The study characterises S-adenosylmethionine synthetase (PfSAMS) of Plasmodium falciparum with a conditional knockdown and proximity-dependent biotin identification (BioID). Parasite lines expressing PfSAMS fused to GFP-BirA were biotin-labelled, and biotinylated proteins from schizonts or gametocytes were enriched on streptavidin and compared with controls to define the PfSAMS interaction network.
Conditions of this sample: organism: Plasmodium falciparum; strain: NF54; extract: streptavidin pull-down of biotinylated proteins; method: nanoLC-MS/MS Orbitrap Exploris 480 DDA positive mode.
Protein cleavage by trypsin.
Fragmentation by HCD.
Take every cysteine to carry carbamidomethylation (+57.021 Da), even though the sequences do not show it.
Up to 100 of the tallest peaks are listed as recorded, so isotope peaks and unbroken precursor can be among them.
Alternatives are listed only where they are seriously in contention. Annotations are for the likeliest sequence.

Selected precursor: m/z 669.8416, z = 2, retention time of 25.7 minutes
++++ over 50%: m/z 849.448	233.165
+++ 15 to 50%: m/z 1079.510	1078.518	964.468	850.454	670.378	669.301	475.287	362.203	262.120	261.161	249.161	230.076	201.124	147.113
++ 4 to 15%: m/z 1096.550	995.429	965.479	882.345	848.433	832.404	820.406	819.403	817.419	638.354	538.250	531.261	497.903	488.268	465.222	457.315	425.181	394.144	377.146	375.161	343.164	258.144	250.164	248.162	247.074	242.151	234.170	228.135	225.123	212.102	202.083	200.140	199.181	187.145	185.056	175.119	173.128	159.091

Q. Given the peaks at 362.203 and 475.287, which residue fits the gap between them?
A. The match is leucine or isoleucine (L/I): gap 113.084, residue mass 113.084.

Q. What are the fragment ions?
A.
a2	233.17
y7	849.45
y7 13C	850.45
int ND	230.08
b2	261.16
y1	147.11
y9	1078.52
int FN	262.12
y3	362.20
y8	964.47
y4	475.29
int ND-CO	202.08
int IN-CO	200.14
y5	638.35
int IN	228.14
int FND	377.15
y8 13C	965.48
a2 13C	234.17
y2	248.16
int PN	212.10

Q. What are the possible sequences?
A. LFNDPNYINTK (prob. 99%)

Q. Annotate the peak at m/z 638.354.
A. That's y5 at m/z 638.354, in other words the last 5 residues (YINTK), charge 1+.

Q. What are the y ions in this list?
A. y1, y2, y3, y4, y5, y7, y8 and y9.

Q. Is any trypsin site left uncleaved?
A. No, none.